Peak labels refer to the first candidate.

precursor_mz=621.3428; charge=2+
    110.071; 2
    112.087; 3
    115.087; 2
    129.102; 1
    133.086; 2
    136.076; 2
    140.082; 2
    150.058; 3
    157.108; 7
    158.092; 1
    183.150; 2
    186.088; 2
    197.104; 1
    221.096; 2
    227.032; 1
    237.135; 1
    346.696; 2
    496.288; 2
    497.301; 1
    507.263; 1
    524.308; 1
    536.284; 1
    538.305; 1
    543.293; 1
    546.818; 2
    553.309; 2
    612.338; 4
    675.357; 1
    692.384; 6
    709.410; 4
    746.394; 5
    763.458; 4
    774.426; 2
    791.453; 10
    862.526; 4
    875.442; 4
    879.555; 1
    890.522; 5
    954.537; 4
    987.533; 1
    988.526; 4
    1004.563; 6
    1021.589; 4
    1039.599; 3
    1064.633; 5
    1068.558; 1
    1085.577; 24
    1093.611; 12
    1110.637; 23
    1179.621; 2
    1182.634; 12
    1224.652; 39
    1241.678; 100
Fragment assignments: [(150.058, "y1 +M"), (221.096, "y2 +A"), (746.394, "y7"), (875.442, "y8 +E"), (988.526, "y9 +I"), (1085.577, "y10 +P"), (543.293, "y10++"), (496.288, "b4"), (553.309, "b5 +G"), (709.410, "b6 +R"), (1021.589, "b9 +VVN"), (546.818, "b10++ +A"), (1068.558, "y10-NH3"), (237.135, "b2-NH3"), (536.284, "b5-NH3"), (692.384, "b6-NH3"), (346.696, "b6-NH3++"), (791.453, "b7-NH3"), (890.522, "b8-NH3"), (1004.563, "b9-NH3"), (538.305, "b10-NH3++"), (612.338, "precursor-H2O++"), (1241.678, "precursor"), (112.087, "imm. R-NH3")]
Rank 1: RPIEGRVVNAM
Est. probability: 99%
Not ruled out: none
Elemental formula: C52H92N18O15S
Calculated mass: 1240.6710 Da
Precursor error: +0.0 ppm
Share of listed intensity explained: 58%
Bond coverage: 8 of 10
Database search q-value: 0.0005
Organism: Homo sapiens
Order not shown by the fragments: V7-N9

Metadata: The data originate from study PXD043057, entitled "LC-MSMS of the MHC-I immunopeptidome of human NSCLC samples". The sample was sourced from Homo sapiens. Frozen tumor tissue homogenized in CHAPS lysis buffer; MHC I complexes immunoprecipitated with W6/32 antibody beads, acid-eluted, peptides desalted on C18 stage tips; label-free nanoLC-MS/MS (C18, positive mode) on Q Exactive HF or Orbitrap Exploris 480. Recorded for this sample: material: lung tumor tissue; clinical group: non-small cell lung carcinoma; extract: MHC class I immunoprecipitation (W6/32), eluted peptides. Enzyme field: none; sample not digested.